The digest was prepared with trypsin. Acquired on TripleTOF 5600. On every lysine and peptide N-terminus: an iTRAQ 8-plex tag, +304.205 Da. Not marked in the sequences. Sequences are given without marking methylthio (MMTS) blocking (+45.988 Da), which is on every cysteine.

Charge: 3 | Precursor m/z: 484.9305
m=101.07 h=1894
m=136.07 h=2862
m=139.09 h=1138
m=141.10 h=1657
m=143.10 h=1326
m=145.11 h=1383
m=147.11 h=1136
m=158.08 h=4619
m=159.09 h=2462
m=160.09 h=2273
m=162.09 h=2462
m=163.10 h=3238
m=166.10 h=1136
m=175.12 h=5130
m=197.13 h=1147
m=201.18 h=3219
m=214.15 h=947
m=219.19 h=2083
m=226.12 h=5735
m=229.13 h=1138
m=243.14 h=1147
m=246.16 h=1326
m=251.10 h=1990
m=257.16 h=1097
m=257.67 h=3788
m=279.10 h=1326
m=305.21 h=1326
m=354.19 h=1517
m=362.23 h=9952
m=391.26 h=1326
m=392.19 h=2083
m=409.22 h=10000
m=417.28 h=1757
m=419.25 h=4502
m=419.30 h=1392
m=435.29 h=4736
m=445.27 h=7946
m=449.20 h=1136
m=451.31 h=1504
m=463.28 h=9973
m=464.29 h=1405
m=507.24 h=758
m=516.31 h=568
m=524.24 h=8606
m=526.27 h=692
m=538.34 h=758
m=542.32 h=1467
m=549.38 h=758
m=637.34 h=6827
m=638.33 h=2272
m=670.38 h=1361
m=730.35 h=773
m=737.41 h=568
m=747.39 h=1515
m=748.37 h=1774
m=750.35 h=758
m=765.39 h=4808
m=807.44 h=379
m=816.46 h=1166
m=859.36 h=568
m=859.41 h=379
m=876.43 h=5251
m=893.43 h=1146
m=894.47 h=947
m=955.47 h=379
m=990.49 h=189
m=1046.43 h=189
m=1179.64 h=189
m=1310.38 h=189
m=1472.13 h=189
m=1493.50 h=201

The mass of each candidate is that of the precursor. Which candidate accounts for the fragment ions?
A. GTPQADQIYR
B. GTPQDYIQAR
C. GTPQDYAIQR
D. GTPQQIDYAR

It's D: GTPQQIDYAR.

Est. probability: 99%
Fragment annotation: 136.07 imm. Y, 175.12 y(1), 226.12 PQ internal, 229.13 y(2)-NH3, 246.16 y(2), 305.21 cleaved tag, 362.23 b(1), 392.19 y(3)-NH3, 409.22 y(3), 435.29 a(2), 445.27 b(2)-H2O, 463.28 b(2), 524.24 y(4), 542.32 b(3)-H2O, 637.34 y(5), 670.38 b(4)-H2O, 747.39 y(6)-H2O, 748.37 y(6)-NH3, 765.39 y(6), 816.46 b(5), 876.43 y(7)-NH3, 990.49 y(8)